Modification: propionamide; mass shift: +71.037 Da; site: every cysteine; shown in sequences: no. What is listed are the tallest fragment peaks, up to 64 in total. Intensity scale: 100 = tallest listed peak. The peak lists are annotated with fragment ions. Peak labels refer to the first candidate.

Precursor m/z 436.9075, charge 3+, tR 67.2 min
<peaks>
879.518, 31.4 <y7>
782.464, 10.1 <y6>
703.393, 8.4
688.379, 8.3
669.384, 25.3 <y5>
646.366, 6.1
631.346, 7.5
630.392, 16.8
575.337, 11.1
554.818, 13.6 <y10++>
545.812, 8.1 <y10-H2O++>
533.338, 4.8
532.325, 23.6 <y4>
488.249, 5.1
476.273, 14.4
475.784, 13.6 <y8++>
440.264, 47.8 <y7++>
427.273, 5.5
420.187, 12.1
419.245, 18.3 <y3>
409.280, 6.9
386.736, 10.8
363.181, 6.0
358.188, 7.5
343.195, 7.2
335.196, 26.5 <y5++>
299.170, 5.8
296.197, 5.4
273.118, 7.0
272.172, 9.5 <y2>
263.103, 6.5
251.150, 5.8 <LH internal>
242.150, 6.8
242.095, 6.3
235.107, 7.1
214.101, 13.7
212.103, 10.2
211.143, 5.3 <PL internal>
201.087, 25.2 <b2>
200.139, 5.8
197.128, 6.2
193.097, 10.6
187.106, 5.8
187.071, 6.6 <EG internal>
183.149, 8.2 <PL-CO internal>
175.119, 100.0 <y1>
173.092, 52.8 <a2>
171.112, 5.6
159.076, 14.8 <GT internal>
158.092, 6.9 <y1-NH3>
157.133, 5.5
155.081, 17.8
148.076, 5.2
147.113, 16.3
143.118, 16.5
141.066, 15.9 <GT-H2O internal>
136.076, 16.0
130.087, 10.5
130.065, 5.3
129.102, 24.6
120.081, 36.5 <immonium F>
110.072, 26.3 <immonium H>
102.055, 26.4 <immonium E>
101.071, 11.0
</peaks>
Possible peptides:
#1 AEGTAPLHIFPR 99%
Modified residues: none
Mass error: +1.6 ppm
Bonds covered: 9 of 11
Protein match: ATP-dependent DNA helicase Q4 (RECQL4, O94761)
Protein's organism: Homo sapiens
Neutral mass: 1307.701 Da
Residues the ladder does not order: A1-E2, G3-T4

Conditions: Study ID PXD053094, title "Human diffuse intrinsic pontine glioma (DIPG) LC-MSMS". The sample was sourced from Homo sapiens. Sample details: material: anti-Flag immunoprecipitate from whole-cell lysate; extract: Flag affinity pull-down, SDS-PAGE gel bands. Digestion of the proteins employed trypsin. MS/MS on Q Exactive HF, fragmentation by HCD.